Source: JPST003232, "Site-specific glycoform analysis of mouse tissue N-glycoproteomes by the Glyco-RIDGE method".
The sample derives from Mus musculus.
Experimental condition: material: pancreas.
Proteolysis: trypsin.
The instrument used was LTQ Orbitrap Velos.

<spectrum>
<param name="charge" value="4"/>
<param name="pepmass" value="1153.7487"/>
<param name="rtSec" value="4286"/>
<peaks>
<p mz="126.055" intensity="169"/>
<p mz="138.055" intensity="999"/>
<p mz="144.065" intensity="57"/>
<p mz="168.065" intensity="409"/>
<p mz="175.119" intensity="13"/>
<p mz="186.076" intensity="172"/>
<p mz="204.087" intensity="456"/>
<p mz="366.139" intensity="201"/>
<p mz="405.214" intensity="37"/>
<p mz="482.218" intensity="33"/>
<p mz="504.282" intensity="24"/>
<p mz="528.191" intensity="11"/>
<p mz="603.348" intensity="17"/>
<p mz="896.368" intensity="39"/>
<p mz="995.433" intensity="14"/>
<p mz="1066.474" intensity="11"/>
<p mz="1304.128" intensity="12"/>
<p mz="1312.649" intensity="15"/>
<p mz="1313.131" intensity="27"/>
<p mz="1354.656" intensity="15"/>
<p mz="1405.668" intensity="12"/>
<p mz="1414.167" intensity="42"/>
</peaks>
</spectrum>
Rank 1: YIQVVYLHNNN(HexNAc5Hex6)ISAVGQNDFC(cam)R (prob. 90%)
Mods: an N-glycan of composition HexNAc5Hex6 on N11 and carbamidomethylation on C21
Theoretical neutral mass: 4610.9740 Da
Error: -1.8 ppm
Intensity explained: 92%
Bonds covered: 8 of 21
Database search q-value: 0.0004
Protein: Decorin (Dcn, P28654)
Protein positions: 288-309
Organism: Mus musculus
Precursor neutral mass: 4610.966 Da
Peak identities:
- y1, 175.119
- y3, 482.218
- y7, 896.368
- y8, 995.433
- y9, 1066.474
- b3, 405.214
- b4, 504.282
- b5, 603.348
- oxonium HexNAc fragment, 138.055
- oxonium HexNAc fragment, 144.065
- oxonium HexNAc-2H2O, 168.065
- oxonium HexNAc-H2O, 186.076
- oxonium HexNAc, 204.087
- oxonium HexHexNAc, 366.139
- oxonium Hex2HexNAc, 528.191
- Y0(2+), 1312.649
- Y1(2+), 1414.167